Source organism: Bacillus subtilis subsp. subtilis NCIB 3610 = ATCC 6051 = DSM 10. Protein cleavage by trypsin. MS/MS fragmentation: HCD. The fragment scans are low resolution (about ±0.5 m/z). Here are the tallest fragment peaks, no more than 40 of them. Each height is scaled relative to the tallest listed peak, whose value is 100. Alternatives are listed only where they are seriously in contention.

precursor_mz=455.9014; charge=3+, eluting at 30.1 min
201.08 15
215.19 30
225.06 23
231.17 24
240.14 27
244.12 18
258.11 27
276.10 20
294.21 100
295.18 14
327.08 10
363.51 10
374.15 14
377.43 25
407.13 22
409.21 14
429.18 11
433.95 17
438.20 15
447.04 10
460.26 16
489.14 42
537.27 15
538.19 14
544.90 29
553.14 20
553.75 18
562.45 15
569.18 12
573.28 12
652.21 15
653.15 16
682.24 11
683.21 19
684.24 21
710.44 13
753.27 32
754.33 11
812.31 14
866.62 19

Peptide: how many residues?
It has 11 residues.

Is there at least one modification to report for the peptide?
Negative.

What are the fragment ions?
y2 +FK at 294.21, y3 +D at 409.21, y4 +K at 537.27, y5 +D at 652.21, y6 +T at 753.27, y6^2+ at 377.43, y7 +L at 866.62, y7^2+ at 433.95, y9^2+ +EQ at 562.45, y2-H2O at 276.10, b2-H2O at 225.06, a2 at 215.19, y6 M+1 at 754.33

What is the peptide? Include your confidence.
ELEQLTDKDFK - almost certain

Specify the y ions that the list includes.
y2, y3, y4, y5, y6, y7 and y9.

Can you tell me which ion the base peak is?
The ion y2 accounts for m/z 294.21: the last 2 residues (FK), charge 1+.

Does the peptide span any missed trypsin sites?
The number of missed sites is 1: after K8.